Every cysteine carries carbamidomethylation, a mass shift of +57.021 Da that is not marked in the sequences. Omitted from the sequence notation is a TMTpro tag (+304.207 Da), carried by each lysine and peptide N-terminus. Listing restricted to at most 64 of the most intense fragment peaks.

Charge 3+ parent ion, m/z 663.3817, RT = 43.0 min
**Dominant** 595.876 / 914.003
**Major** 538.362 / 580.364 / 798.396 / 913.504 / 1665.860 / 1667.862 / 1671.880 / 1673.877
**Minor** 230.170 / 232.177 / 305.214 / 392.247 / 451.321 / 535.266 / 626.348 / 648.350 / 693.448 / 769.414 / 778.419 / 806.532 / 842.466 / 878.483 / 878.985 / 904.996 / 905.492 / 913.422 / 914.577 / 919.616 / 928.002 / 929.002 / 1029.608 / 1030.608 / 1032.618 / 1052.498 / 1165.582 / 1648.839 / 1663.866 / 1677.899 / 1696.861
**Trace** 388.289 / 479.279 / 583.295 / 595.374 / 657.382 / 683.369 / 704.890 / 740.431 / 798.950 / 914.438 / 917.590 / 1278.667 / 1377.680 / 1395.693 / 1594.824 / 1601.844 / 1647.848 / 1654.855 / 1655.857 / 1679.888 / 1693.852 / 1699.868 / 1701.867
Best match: SSFGDDRLLIEK
Assignment confidence: 0.99
Mods: only the fixed ones | Theoretical neutral mass: 1987.1235 Da | Matched intensity: 40% | From protein: Propionyl-CoA carboxylase alpha chain, mitochondrial (Pcca, Q91ZA3) | Residues: 247-258 | Residues the ladder does not order: none
Peak identities:
y1: 451.32
y2: 580.36
y3: 693.45
y4: 806.53
y5: 919.62
y6 2+: 538.36
y7 2+: 595.88
y11 2+: 798.95
b1: 392.25
b2: 479.28
b3: 626.35
b4: 683.37
b5: 798.40
b6: 913.42
b7 2+: 535.27
b9 2+: 648.35
b10 2+: 704.89
b11 2+: 769.41
b7-NH3: 1052.50
b8-NH3: 1165.58
b8-NH3 2+: 583.30
b9-NH3: 1278.67
precursor-H2O 3+: 657.38
cleaved tag: 305.21

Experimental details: The biological source of the sample is Mus musculus. Conditions of this sample: extract: streptavidin-enriched biotinylated proteins; fraction: fraction 5. Peptides were produced with trypsin as the protease. Fragmentation technique: HCD.